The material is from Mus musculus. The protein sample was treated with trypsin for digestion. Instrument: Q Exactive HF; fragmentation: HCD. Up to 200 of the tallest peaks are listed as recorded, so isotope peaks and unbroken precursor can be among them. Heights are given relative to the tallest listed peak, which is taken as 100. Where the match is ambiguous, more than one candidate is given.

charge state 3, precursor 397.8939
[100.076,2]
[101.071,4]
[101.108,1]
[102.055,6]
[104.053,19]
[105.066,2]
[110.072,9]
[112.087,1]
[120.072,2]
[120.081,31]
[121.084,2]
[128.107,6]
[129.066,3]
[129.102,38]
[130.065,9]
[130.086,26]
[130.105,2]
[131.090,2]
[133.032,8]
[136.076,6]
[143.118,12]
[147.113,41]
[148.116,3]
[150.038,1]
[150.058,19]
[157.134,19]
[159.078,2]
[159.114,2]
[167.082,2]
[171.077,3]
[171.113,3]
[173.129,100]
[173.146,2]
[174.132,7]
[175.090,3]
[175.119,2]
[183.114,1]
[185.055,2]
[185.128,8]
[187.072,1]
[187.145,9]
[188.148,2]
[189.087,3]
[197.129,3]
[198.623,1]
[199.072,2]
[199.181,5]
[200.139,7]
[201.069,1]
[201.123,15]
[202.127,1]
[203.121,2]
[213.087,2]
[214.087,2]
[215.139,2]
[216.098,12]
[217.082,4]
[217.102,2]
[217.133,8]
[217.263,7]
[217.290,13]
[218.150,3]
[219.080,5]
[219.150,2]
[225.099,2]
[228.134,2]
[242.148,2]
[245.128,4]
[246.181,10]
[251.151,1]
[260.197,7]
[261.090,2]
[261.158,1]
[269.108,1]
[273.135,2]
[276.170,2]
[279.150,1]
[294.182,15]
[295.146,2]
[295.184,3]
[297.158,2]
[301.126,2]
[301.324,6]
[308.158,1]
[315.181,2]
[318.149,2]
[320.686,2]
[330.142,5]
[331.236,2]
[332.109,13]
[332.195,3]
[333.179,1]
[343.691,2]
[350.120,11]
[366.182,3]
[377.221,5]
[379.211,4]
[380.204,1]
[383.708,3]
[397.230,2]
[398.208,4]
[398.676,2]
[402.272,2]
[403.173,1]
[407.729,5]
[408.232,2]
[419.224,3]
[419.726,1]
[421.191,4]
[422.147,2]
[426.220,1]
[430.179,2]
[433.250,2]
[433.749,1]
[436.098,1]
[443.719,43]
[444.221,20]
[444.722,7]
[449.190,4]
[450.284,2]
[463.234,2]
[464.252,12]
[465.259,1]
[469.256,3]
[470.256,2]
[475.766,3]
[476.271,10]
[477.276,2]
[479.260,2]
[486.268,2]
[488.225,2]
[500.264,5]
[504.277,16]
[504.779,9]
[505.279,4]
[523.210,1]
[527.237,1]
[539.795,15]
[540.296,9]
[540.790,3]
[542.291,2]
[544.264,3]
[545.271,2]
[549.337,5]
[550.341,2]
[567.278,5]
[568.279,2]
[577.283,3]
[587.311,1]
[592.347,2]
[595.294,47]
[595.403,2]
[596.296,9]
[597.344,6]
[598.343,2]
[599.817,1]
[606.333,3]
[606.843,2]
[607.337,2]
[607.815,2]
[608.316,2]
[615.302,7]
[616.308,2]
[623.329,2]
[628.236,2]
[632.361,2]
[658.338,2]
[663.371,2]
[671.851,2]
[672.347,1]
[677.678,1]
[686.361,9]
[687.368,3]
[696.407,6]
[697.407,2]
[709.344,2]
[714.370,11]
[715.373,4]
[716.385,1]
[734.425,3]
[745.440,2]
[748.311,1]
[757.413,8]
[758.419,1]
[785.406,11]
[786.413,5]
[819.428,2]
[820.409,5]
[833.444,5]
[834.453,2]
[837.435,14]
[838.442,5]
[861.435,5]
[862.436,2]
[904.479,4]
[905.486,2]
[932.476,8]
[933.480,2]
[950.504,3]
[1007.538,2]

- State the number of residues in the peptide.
  11 amino acid residues.

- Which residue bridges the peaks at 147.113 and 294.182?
  A residue mass of 147.068, that of phenylalanine (F), matches the observed gap of 147.069.

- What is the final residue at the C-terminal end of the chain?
  K, lysine.

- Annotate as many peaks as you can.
  Imm-K	101.108
Imm-R-17	112.087
Imm-F	120.081
Imm-F isotope	121.084
y1-18	129.102
y1-17	130.086
y1-18 isotope	130.105
y1-17 isotope	131.090
y1	147.113
y1 isotope	148.116
a2	157.134
b2	185.128
y3^2	197.129
b3	242.148
y2-18	276.170
y2	294.182
y2 isotope	295.184
y7^2	419.224
y7^2 isotope	419.726
y8^2	475.766
y9^2	504.277
y9^2 isotope	504.779
y9^2 2nd isotope	505.279
y10^2	539.795
y10^2 isotope	540.296
y6	734.425
y7-17	820.409
y7	837.435
y7 isotope	838.442
y9	1007.538

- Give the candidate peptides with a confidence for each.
  IAGLCNRAVFK
Assignment confidence: 0.99